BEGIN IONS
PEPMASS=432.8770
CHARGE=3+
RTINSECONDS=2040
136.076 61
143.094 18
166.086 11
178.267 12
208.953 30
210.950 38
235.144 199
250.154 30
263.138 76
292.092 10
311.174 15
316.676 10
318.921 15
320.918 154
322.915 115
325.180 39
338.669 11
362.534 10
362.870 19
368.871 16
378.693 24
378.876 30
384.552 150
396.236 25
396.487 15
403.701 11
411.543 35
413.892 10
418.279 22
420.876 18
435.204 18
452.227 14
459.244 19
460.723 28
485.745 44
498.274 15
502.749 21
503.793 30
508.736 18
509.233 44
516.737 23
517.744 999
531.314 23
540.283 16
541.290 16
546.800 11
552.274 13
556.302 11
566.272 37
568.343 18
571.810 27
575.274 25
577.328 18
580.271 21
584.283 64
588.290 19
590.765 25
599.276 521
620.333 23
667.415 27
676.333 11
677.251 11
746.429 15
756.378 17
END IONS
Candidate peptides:
* VYNNSRM(+15.99)LHF: firm, 99%
PTMs: oxidation on M7
Theoretical neutral mass: 1295.6081 Da
Precursor mass error: +0.8 ppm
Share of listed intensity explained: 61%
Cleavages seen: 5 of 9
Protein match: Ataxin-2-like protein (ATXN2L, Q8WWM7)
Residues: 117-126
Species: Homo sapiens
Order not fixed by the main ion series: S5-H9
Annotation:
mz,ion
136.076,immonium Y
166.086,y1
235.144,a2
263.138,b2
403.701,y6++
411.543,parent-CH4SO+++
460.723,y7++
485.745,y8-CH4SO++
508.736,y8-H2O++
509.233,y8-NH3++
517.744,y8++
566.272,b9++
590.765,y9-NH3++
599.276,y9++
Another precursor seems to contribute: KYTFPAEHRF, 3+, precursor 432.56. Ions: y3 459.244, b4 540.283, y4 588.290, y6 756.378

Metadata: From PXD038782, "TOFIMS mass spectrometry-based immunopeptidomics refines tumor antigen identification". Sample from Homo sapiens. Conditions of this sample: extract: HLA ligand immunoaffinity purification; method: Orbitrap Fusion Lumos DDA. The peptides were not produced by a protease digestion step. Ions fragmented via CID.